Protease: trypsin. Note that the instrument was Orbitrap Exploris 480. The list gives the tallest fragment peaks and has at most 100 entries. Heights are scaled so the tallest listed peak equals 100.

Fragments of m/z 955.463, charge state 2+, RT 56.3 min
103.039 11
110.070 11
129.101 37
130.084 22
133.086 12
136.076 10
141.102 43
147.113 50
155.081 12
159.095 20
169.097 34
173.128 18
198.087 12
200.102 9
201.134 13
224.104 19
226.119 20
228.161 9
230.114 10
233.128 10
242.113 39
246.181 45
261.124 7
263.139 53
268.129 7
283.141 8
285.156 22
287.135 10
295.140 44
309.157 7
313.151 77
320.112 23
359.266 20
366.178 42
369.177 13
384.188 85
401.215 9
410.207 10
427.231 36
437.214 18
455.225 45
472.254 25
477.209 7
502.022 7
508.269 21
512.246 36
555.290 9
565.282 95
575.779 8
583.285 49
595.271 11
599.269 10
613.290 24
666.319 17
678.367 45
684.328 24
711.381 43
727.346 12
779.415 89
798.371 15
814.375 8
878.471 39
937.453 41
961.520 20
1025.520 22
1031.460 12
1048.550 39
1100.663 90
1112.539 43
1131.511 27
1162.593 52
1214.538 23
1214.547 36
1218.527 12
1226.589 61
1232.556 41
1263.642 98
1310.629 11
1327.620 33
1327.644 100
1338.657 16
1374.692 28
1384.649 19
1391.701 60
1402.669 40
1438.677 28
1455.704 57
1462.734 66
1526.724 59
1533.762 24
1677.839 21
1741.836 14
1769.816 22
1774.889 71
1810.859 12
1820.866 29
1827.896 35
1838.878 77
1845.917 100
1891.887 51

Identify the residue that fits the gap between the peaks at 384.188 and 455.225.
Subtraction gives 71.037, which matches the residue mass of alanine (A) (71.037).

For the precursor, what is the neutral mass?
Multiplying (m/z − 1.00728) by 2 gives a neutral mass of 1908.911 Da.

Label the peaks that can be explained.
{"y1": 147.113, "y2": 246.181, "y3": 359.266, "y4": 508.269, "y5": 565.282, "y6": 678.367, "y7": 779.415, "y8": 878.471, "y9": 1025.520, "y10": 1112.539, "y11": 1226.589, "y12": 1327.644, "y13": 1455.704, "y14": 1526.724, "y17": 1741.836, "y18": 1838.878, "b2": 169.097, "b3": 226.119, "b4": 313.151, "b5": 384.188, "b6": 455.225, "b7": 583.285, "b8": 684.328, "b9": 798.371, "b12": 1131.511, "b13": 1232.556, "b15": 1402.669, "y1-H2O": 129.101, "y1-NH3": 130.084, "y9-CH4SO": 961.520, "y10-CH4SO": 1048.550, "y11-CH4SO": 1162.593, "y12-CH4SO": 1263.642, "y12-NH3": 1310.629, "y13-CH4SO": 1391.701, "y13-NH3": 1438.677, "y14-CH4SO": 1462.734, "y17-CH4SO": 1677.839, "y18-CH4SO": 1774.889, "y18-H2O": 1820.866, "b4-H2O": 295.140, "b5-H2O": 366.178, "b6-H2O": 437.214, "b8-H2O": 666.319, "b13-H2O": 1214.547, "b14-H2O": 1327.620, "b15-CH4SO": 1338.657, "b15-H2O": 1384.649, "a2": 141.102, "a4": 285.156, "a6": 427.231, "a7": 555.290, "internal PG": 155.081, "internal AQ": 200.102, "internal PGS-H2O": 224.104, "internal QT": 230.114, "internal PGS": 242.113, "internal GSAA": 287.135, "internal LGC(+45.99)": 320.112, "internal PGSAAQ": 512.246}

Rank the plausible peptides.
APGSAAQTNSM(+15.99)VTLGC(+45.99)LVK
Assignment confidence: very high

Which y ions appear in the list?
y1, y2, y3, y4, y5, y6, y7, y8, y9, y10, y11, y12, y13, y14, y17 and y18.